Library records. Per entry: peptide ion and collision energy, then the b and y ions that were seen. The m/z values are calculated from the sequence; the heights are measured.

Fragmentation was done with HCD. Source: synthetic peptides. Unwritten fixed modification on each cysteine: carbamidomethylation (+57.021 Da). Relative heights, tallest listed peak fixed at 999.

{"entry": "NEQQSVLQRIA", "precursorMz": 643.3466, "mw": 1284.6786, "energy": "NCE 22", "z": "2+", "mz_values": [203.139, 244.093, 359.240, 372.151, 487.299, 500.210, 521.804, 542.281, 586.325, 587.242, 598.823, 600.383, 686.310, 699.451, 786.483, 799.394, 914.542, 927.453, 1042.600, 1083.554], "intensity_values": [136, 318, 681, 363, 545, 318, 590, 863, 136, 182, 681, 999, 227, 272, 726, 227, 636, 227, 409, 136], "assignment": ["y2", "b2", "y3", "b3", "y4", "b4", "y9^2+", "b9^2+", "y10^2+", "b5", "b10^2+", "y5", "b6", "y6", "y7", "b7", "y8", "b8", "y9", "b9"]}

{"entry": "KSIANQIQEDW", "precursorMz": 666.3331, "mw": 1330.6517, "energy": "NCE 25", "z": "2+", "mz_values": [205.097, 216.134, 320.124, 321.682, 329.218, 378.224, 400.255, 442.253, 449.167, 506.775, 514.298, 564.288, 577.225, 642.357, 690.309, 755.441, 818.368, 883.500, 932.411, 1003.448, 1012.542, 1116.532, 1127.569], "intensity_values": [779, 20, 769, 20, 70, 60, 140, 70, 170, 90, 50, 200, 300, 230, 70, 619, 60, 579, 60, 90, 719, 30, 999], "assignment": ["y1", "b2", "y2", "b6^2+", "b3", "b7^2+", "b4", "b8^2+", "y3", "b9^2+", "b5", "b10^2+", "y4", "b6", "y5", "b7", "y6", "b8", "y7", "y8", "b9", "y9", "b10"]}

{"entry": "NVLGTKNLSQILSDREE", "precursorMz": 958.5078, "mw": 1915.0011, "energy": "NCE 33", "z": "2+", "mz_values": [148.060, 214.119, 327.203, 384.224, 433.204, 485.272, 548.231, 613.367, 635.263, 716.376, 727.410, 748.347, 766.899, 795.410, 820.460, 840.494, 851.952, 861.431, 884.981, 901.486, 927.526, 989.490, 1055.584, 1076.522, 1168.668, 1189.606, 1281.753, 1303.649, 1431.744, 1483.812, 1532.792, 1589.813, 1702.897], "intensity_values": [20, 999, 280, 100, 470, 70, 90, 40, 450, 180, 120, 420, 110, 270, 50, 100, 709, 240, 70, 100, 40, 200, 40, 699, 50, 420, 30, 809, 280, 30, 140, 529, 180], "assignment": ["y1", "b2", "b3", "b4", "y3", "b5", "y4", "b6", "y5", "y12^2+", "b7", "y6", "y13^2+", "y14^2+", "b15^2+", "b8", "y15^2+", "y7", "b16^2+", "y16^2+", "b9", "y8", "b10", "y9", "b11", "y10", "b12", "y11", "y12", "b14", "y13", "y14", "y15"]}

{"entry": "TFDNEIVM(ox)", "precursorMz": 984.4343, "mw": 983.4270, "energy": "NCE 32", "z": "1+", "mz_values": [166.053, 249.123, 265.122, 364.150, 378.206, 478.193, 607.236, 720.320], "intensity_values": [500, 180, 450, 220, 90, 280, 999, 120], "assignment": ["y1", "b2", "y2", "b3", "y3", "b4", "b5", "b6"]}